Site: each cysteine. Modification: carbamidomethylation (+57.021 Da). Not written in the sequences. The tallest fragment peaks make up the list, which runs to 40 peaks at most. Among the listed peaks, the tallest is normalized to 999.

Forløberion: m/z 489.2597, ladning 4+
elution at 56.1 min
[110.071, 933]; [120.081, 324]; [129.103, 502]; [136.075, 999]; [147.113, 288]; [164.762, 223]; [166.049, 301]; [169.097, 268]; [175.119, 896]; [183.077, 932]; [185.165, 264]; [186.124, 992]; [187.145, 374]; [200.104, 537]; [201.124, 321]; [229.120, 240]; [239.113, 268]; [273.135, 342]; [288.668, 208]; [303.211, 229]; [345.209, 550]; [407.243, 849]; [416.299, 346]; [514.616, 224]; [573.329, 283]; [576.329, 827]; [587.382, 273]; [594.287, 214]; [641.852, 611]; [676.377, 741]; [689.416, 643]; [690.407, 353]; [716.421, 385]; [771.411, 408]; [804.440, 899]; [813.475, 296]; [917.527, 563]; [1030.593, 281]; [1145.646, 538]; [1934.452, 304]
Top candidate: AQNVGTTHDLLDICLKR 99%
Modified residues: only the fixed ones | Elemental formula: C82H140N26O27S | Error: -0.3 ppm | Protein match: Bleomycin hydrolase (BLMH, Q13867) | Location: 27-43 | Residues the ladder does not order: A1-Q2, N3-V4, G5-T7, D9-L10
Ion assignments: 110.071 = immonium H; 183.077 = b2-NH3; 804.440 = y6; 175.119 = y1; 576.329 = y4; 689.416 = y5; 641.852 = y10^2+; 917.527 = y7; 345.209 = y5^2+; 1145.646 = y9; 200.104 = b2; 771.411 = y13^2+; 416.299 = y3; 201.124 = DL-CO internal; 573.329 = y9^2+; 239.113 = TH internal; 229.120 = DL internal; 303.211 = y2; 514.616 = y13^3+; 288.668 = y4^2+

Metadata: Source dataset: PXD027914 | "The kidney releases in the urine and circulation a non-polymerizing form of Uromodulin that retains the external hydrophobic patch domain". The sample material stems from Homo sapiens. Sample conditions: material: urine; method: Orbitrap Exploris 480, FAIMS 3 compensation voltages, 180 min gradient. Cleaved with trypsin. Fragmentation by HCD.